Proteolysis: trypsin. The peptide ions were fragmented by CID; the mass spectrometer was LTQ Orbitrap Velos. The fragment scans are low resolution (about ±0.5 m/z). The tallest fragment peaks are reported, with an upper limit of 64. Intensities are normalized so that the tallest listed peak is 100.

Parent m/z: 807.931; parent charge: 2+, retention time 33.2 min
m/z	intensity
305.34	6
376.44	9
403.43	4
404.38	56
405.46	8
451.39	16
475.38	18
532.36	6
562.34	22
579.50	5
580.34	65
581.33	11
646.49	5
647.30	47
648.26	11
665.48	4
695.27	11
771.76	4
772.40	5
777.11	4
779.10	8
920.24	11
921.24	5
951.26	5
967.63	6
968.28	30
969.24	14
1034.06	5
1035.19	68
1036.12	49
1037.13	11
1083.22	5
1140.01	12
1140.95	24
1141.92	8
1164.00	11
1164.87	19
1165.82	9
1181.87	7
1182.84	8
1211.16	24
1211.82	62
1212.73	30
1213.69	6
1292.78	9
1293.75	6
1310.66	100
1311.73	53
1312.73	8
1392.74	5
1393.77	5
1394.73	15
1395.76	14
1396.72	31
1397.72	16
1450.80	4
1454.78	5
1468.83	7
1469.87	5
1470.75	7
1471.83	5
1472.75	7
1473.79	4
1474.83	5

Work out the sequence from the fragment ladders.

The neutral mass of the precursor (m/z 807.931, 2+) is 1613.847 Da.

y ladder, starting at 19.018 for water plus a proton, read from the C-terminus:
y1 451.39: +432.37 = K(+304.21)
y2 580.34: +128.95 = E
y3 695.27: +114.93 = D
y5 968.28: +273.01 = perhaps C(+57.02) + L/I, or S + W (order unknown)
y? 1211.82: +243.54 = perhaps D + Q, or E + N, or G + W, or R + S (order unknown)
Last y ion to MH+: 403.03 = V with the terminal +304.21

Take a proton (1.007) as the start and read the b series from the N-terminus:
b1 404.38: +403.37 = V with the terminal +304.21
b2 475.38: +71.00 = A
b3 532.36: +56.98 = G
b4 647.30: +114.94 = D
b6 920.24: +272.94 = perhaps C(+57.02) + L/I, or S + W (order unknown)
Last b ion to whole peptide (MH+, less water): 676.60 = a gap, not read here

Putting the steps together: [+304.2054]-VAGD[gap 272.94]DEK[+304.2054]. This is not a full sequence.

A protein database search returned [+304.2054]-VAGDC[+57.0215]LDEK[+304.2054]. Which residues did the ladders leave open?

Gap 272.94 -> C[+57.0215]L (273.115)
Its calculated mass is 1613.854 Da, and the precursor gives 1613.847.

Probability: 99%
Labelled peaks: 376.44 (a1) | 404.38 (b1) | 405.46 (b1 M+1) | 451.39 (y1) | 475.38 (b2) | 532.36 (b3) | 562.34 (y2-H2O) | 580.34 (y2) | 581.33 (y2 M+1) | 647.30 (b4) | 648.26 (b4 M+1) | 695.27 (y3) | 920.24 (b6) | 921.24 (b6 M+1) | 968.28 (y5) | 969.24 (y5 M+1) | 1211.82 (y8) | 1212.73 (y8 M+1)